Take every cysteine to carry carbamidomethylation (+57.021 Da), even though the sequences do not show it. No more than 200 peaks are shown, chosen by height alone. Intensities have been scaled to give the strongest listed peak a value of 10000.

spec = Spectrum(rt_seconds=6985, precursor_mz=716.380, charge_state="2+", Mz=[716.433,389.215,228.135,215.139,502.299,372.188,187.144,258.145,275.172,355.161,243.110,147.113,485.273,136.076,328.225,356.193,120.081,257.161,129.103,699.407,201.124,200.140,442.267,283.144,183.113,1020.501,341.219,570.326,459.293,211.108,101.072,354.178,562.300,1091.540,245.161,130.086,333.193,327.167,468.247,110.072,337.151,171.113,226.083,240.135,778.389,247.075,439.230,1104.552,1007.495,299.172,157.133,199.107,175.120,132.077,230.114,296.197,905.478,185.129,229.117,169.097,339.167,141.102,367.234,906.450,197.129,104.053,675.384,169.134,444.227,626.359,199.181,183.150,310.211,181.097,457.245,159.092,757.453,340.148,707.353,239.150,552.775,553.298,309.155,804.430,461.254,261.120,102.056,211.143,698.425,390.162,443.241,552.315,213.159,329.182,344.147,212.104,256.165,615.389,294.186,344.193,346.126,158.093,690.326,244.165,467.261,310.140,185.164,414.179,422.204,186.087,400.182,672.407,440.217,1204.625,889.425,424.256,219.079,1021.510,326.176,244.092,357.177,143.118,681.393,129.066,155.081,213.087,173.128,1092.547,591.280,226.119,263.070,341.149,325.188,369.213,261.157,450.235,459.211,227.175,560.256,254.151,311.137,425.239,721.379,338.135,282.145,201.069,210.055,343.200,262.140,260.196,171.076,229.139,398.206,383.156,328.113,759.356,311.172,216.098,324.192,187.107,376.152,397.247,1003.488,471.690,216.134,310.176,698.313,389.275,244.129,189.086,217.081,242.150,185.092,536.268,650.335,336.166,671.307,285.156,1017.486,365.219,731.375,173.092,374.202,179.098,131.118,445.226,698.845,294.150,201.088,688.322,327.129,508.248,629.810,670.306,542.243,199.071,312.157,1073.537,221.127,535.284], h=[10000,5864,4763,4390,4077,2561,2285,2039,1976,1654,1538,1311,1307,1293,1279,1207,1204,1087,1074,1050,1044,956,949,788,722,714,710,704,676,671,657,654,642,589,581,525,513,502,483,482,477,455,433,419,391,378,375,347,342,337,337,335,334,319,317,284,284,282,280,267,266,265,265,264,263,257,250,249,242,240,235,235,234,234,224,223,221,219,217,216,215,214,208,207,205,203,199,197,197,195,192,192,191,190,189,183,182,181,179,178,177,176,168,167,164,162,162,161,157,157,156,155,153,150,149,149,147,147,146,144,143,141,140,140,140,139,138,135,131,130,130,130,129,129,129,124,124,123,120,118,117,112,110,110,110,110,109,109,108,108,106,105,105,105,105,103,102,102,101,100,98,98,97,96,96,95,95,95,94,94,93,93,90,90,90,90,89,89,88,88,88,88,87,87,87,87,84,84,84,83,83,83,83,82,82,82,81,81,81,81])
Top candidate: LNLAN(deam)TEITQWK - 99%
Mods: deamidation on N5 | Molecular formula: C64H102N16O21 | Explained intensity: 17% | Backbone bonds with an ion: 10 of 11 | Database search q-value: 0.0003 | Organism: Caenorhabditis elegans
Fragment matches:
228.135 b(2)
147.113 y(1)
129.103 y(1)-H2O
200.140 a(2)
1020.501 y(8)
341.219 b(3)
211.108 b(2)-NH3
101.072 imm Q
562.300 y(4)
1091.540 y(9)
130.086 y(1)-NH3
333.193 y(2)
905.478 y(7)
675.384 y(5)
444.227 y(3)-NH3
159.092 imm W
804.430 y(6)
461.254 y(3)
102.056 imm E
443.241 y(3)-H2O
1204.625 y(10)
1021.510 y(8) 13C
1092.547 y(9) 13C
229.139 b(2) 13C
324.192 b(3)-NH3
445.226 y(3)-NH3 13C
1073.537 y(9)-H2O

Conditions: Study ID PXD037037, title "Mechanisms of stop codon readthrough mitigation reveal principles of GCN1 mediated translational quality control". Species listed for the study: Caenorhabditis elegans and Homo sapiens. Protease: trypsin. Spectra were recorded on Q Exactive HF using HCD fragmentation.